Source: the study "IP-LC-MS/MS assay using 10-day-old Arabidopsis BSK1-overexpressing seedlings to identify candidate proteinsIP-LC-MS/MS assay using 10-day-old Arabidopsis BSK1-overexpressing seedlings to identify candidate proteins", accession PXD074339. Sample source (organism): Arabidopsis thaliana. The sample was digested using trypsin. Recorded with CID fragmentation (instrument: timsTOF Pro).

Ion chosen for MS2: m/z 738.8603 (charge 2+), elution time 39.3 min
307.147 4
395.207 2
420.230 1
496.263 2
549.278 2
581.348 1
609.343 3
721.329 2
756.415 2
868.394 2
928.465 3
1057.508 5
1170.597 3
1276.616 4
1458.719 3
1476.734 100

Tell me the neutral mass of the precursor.
It is 1475.706 Da, since (m/z − 1.00728) × 2 gives that value.

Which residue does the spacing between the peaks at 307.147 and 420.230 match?
Peak-to-peak difference 113.083; matches leucine or isoleucine (L/I), residue mass 113.084.

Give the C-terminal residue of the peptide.
Lysine (K)

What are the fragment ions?
307.147 y(2) +C(cam)K, 420.230 y(3) +L, 549.278 y(4) +E, 721.329 y(6) +GD, 868.394 y(7) +F, 1276.616 y(10) +H(cam)TL, 395.207 b(3) +SLH(cam), 496.263 b(4) +T, 609.343 b(5) +L, 756.415 b(6) +F, 928.465 b(8) +GD, 1057.508 b(9) +E, 1170.597 b(10) +L, 581.348 a(5), 1476.734 precursor

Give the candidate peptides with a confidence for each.
SLH(cam)TLFGDELC(cam)K
How sure: 85%
Other contenders: something unlisted - 15%

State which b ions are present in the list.
b3, b4, b5, b6, b8, b9 and b10.